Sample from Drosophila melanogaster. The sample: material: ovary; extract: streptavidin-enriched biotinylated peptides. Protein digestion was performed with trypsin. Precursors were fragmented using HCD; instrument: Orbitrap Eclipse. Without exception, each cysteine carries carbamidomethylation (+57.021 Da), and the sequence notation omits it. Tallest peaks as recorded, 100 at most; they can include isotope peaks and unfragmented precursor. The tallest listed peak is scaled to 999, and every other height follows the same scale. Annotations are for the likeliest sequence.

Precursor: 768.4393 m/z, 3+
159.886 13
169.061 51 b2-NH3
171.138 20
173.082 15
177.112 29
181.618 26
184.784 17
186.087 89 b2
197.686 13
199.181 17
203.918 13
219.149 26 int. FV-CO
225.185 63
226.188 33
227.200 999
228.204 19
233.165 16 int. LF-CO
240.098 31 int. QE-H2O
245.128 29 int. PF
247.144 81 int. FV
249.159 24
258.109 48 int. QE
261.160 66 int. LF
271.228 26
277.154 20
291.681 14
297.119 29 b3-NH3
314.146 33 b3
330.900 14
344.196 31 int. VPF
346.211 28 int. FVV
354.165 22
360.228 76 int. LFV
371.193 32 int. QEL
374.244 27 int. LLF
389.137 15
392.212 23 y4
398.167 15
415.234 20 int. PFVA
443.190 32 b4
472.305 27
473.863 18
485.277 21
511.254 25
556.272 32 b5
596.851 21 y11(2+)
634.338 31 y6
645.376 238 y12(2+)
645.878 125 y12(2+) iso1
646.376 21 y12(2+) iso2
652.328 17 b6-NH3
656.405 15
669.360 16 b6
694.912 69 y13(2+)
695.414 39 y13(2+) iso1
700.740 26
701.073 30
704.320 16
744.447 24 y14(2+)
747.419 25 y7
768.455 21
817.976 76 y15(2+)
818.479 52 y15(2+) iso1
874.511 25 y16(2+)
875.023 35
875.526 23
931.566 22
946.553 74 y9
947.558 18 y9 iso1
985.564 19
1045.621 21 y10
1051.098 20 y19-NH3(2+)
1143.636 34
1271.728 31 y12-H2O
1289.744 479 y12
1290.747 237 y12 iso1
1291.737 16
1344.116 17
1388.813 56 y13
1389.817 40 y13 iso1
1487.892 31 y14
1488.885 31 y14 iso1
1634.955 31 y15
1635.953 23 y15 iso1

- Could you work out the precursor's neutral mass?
  2302.296 Da, obtained as 3 × (m/z − 1.00728).

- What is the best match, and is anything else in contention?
  GQQELLFVVPFVAKILESSAK
ID confidence: very strong
Alternative assignments: none in contention